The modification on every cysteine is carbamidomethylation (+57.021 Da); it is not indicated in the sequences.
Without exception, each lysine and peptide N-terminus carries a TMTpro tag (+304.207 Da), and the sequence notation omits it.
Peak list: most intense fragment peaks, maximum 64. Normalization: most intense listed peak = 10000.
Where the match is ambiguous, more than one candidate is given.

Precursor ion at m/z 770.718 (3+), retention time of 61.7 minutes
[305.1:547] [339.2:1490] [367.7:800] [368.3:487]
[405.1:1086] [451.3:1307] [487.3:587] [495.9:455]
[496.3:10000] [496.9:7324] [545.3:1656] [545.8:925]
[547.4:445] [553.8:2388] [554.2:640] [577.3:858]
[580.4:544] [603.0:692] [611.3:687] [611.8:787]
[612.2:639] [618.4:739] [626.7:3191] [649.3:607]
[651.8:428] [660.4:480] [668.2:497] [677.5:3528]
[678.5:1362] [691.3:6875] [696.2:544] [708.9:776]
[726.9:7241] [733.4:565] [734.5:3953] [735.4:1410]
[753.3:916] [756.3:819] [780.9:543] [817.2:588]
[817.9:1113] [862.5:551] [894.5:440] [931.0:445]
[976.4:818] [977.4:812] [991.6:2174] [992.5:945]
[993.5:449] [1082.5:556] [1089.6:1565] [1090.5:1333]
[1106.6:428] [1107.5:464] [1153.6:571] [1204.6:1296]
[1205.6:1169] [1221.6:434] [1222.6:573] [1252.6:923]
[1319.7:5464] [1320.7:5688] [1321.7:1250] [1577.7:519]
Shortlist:
  EIADENIDDPCGPEK (confident)
Theoretical neutral mass: 2309.1342 Da; Matched intensity: 54%; Cleavages seen: 13 of 14; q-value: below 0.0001; From protein: Putative integrin-like protein (KY5_0175c, A0A291Q101); Residues: 289-303; Species: Streptomyces formicae; Neutral mass: 2309.132 Da
Peak annotations: 339.2 -> y(3)++, 367.7 -> y(4)++ or b(4)++, 451.3 -> y(1)+, 496.3 -> y(6)++, 547.4 -> b(2)+, 553.8 -> y(7)++, 580.4 -> y(2)+, 611.8 -> y(8)++, 618.4 -> b(3)+, 677.5 -> y(3)+, 678.5 -> y(3)+ isotope, 708.9 -> b(10)++, 733.4 -> b(4)+, 734.5 -> y(4)+, 735.4 -> y(4)+ isotope, 817.9 -> b(12)++, 862.5 -> b(5)+, 894.5 -> y(5)+, 976.4 -> b(6)+, 991.6 -> y(6)+, 992.5 -> y(6)+ isotope, 1089.6 -> b(7)+, 1090.5 -> b(7)+ isotope, 1106.6 -> y(7)+, 1204.6 -> b(8)+, 1205.6 -> b(8)+ isotope, 1221.6 -> y(8)+, 1319.7 -> b(9)+, 1320.7 -> b(9)+ isotope, 1577.7 -> y(11)+

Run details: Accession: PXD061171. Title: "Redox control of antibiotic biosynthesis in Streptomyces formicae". Taxonomy: Streptomyces formicae. Recorded for this sample: material: whole-cell biomass; medium: SFM agar; time: 5 days growth. Proteolysis: trypsin. Tandem mass spectra were obtained on Orbitrap Eclipse by means of CID fragmentation. Fragments were measured at unit resolution, so match them within 0.5 m/z.